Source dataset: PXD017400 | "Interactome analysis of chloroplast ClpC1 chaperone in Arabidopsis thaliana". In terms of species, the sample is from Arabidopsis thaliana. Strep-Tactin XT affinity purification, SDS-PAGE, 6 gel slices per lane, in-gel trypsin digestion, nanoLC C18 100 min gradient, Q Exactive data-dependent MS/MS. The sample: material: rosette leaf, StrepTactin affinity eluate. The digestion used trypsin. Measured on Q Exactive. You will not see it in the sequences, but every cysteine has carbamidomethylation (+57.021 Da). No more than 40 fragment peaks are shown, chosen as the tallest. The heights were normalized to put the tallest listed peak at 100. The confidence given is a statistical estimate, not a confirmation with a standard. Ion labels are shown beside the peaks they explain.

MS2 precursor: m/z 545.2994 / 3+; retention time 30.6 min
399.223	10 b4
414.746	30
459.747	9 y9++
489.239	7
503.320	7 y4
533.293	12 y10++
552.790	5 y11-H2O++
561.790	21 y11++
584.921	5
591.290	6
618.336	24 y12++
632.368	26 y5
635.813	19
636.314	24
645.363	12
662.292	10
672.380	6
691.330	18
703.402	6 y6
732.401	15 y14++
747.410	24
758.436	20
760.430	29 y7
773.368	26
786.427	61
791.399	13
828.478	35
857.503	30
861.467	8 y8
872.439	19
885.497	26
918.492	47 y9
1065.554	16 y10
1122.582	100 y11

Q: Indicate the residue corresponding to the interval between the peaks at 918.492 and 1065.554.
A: Taking the difference yields 147.062, in agreement with phenylalanine (F), residue mass 147.068.

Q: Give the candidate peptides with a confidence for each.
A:
#1 AVDIIGFGTGAEVEKK (near certain, 99%)

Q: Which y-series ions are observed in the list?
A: y4, y5, y6, y7, y8, y9, y10, y11, y12 and y14.

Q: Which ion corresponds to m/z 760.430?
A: Assignment for m/z 760.430: y7, i.e. the last 7 residues (GAEVEKK), charge 1+.